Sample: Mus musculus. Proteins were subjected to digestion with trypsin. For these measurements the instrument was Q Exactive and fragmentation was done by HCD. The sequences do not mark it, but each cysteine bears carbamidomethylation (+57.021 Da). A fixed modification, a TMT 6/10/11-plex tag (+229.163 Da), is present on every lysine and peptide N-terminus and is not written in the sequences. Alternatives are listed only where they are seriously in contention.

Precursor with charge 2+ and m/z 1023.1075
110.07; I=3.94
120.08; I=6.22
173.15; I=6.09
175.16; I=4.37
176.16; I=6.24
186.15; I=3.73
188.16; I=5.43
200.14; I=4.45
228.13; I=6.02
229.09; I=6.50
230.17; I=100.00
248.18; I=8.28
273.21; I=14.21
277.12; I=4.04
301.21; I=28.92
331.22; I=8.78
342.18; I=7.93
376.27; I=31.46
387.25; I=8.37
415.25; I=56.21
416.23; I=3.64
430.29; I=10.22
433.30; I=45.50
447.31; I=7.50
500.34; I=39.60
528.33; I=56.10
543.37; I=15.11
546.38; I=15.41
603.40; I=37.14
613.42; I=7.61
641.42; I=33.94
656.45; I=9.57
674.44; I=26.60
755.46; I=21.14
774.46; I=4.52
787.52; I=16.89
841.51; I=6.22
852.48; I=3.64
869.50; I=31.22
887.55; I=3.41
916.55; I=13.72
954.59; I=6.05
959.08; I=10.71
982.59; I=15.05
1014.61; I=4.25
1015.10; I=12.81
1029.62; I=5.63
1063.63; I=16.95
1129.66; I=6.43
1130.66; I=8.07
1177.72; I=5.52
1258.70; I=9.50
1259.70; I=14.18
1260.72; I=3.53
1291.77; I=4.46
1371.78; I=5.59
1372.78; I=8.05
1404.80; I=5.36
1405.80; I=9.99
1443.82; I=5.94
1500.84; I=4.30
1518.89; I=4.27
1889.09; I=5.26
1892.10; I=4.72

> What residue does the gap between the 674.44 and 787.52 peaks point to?
The interval measures 113.08 and matches leucine or isoleucine (L/I), residue mass 113.08.

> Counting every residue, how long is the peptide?
A total of 15 residues.

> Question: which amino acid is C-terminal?
Lysine, symbol K.

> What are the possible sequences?
  ANLINNIFELAGLGK (confidence 0.99)

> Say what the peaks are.
230.17 → tag ion
415.25 → b2
528.33 → b3
433.30 → y2
500.34 → a3
603.40 → y4
641.42 → b4
376.27 → y1
869.50 → b6
301.21 → b1
674.44 → y5
755.46 → b5
1063.63 → y8
787.52 → y6
546.38 → y3
982.59 → b7
273.21 → a1
1259.70 → b9 M+1
1258.70 → b9
387.25 → a2
1130.66 → b8 M+1
1372.78 → b10 M+1
342.18 → int INN
613.42 → a4
229.09 → int NN
1129.66 → b8
841.51 → a6
120.08 → imm F
954.59 → a7
228.13 → int NL
1371.78 → b10
1404.80 → y11
200.14 → int NL-CO
1014.61 → precursor-NH3++
277.12 → int FE
852.48 → b6-NH3

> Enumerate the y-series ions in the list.
y1, y2, y3, y4, y5, y6, y8 and y11.